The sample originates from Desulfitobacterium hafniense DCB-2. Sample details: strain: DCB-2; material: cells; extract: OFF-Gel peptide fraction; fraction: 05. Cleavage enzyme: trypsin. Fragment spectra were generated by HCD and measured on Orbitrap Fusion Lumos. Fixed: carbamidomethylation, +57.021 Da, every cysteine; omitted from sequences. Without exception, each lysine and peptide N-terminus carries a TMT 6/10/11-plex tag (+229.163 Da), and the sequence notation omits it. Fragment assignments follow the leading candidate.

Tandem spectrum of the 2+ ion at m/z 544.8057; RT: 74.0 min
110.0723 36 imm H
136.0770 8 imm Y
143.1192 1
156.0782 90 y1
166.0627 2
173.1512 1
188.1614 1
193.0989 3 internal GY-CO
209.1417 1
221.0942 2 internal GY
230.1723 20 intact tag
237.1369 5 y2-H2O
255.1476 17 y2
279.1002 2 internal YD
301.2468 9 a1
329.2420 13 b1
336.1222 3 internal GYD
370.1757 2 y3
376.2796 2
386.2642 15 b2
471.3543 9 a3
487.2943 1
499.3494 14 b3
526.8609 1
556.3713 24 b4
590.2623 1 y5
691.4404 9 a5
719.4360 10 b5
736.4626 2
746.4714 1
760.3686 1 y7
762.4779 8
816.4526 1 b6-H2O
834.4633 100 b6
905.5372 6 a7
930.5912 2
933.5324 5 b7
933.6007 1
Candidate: VGIGYDVH
How sure: 99%
Also possible: none in contention
Monoisotopic mass: 1087.5865 Da; Mass error: +9.5 ppm; Bond coverage: 7 of 7; Organism: Desulfitobacterium hafniense; Neutral mass: 1087.597 Da; Specificity: one end was not made by the enzyme